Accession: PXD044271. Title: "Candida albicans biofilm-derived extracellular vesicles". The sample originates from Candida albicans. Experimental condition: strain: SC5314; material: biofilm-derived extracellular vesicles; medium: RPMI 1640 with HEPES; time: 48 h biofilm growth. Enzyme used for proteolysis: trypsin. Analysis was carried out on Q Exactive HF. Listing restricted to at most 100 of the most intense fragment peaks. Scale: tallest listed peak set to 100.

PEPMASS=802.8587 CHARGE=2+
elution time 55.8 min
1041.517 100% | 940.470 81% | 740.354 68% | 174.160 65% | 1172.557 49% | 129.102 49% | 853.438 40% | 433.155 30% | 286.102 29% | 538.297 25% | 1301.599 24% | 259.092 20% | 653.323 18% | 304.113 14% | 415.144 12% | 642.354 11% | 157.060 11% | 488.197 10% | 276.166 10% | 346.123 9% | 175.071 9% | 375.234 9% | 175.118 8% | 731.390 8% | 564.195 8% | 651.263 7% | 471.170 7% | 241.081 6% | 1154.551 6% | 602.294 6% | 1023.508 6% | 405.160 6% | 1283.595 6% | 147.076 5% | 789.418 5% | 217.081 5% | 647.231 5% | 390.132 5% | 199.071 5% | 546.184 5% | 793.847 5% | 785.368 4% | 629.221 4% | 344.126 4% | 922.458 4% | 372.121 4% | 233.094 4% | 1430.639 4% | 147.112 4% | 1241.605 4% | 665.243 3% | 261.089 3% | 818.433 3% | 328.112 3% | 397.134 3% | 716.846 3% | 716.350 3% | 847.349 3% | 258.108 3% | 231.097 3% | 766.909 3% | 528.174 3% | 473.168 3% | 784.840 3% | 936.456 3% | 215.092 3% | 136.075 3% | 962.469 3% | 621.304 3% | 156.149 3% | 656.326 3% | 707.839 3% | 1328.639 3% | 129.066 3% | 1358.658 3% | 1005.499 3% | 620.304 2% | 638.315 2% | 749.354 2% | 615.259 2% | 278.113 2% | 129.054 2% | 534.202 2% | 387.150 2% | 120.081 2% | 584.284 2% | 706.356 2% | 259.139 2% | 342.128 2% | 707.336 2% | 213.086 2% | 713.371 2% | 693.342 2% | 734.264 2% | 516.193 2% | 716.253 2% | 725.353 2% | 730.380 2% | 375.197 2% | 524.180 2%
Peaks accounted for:
1041.517,y9
940.470,y8
740.354,y6
1172.557,y10
853.438,y7
433.155,b4
286.102,b3-H2O
538.297,y4
1301.599,y11
259.092,int. EE
653.323,y5
304.113,b3
415.144,b4-H2O
157.060,b2-H2O
276.166,y2
346.123,int. SEE
175.071,b2
375.234,y3
175.118,y1
564.195,b5
241.081,int. EE-H2O
1154.551,y10-H2O
1023.508,y9-H2O
405.160,a4
1283.595,y11-H2O
147.076,a2
217.081,int. SE
647.231,b6-H2O
390.132,int. EEM
199.071,int. SE-H2O
546.184,b5-H2O
793.847,p-H2O^2
922.458,y8-H2O
372.121,int. EEM-H2O
233.094,int. MT
1430.639,y12
665.243,b6
261.089,int. EM
328.112,int. SEE-H2O
847.349,b8-H2O
231.097,int. EE-CO
136.075,immonium Y
259.139,y2-NH3
734.264,b7-H2O
Peptide: SSEEMTSLSDYVTR
Certainty: 0.99
Not ruled out: none
PTMs: none | Precursor mass error: -0.4 ppm | Share of listed intensity explained: 70% | Bonds covered: 12 of 13 | Taxon: Candida albicans | Measured neutral mass: 1603.703 Da